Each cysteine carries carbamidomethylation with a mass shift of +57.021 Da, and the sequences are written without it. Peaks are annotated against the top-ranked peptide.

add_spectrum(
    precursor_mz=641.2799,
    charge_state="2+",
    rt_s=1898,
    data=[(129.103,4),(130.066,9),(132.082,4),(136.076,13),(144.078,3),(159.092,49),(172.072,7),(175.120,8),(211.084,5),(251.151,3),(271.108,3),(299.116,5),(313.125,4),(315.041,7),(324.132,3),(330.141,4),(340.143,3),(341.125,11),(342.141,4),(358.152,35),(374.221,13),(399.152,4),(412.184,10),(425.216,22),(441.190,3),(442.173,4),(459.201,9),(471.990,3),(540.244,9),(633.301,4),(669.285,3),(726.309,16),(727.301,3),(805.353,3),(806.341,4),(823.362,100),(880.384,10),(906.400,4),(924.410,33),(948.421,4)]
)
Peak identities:
175.120	y1
425.216	y3
540.244	y4
669.285	y5
726.309	y6
823.362	y7
412.184	y7++
924.410	y8
172.072	b2
358.152	b3
459.201	b4
805.353	y7-H2O
806.341	y7-NH3
906.400	y8-H2O
340.143	b3-H2O
341.125	b3-NH3
441.190	b4-H2O
442.173	b4-NH3
144.078	a2
399.152	internal PGED
136.076	immonium Y
159.092	immonium W
Putative peptide: NGWTPGEDSYR (99%)
Precursor error: +2.4 ppm
Bonds covered: 8 of 10
Taxon: Homo sapiens
Order not fixed by the main ion series: N1-G2, S9-Y10

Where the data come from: Sampled organism(s): Homo sapiens. Fragmented by HCD.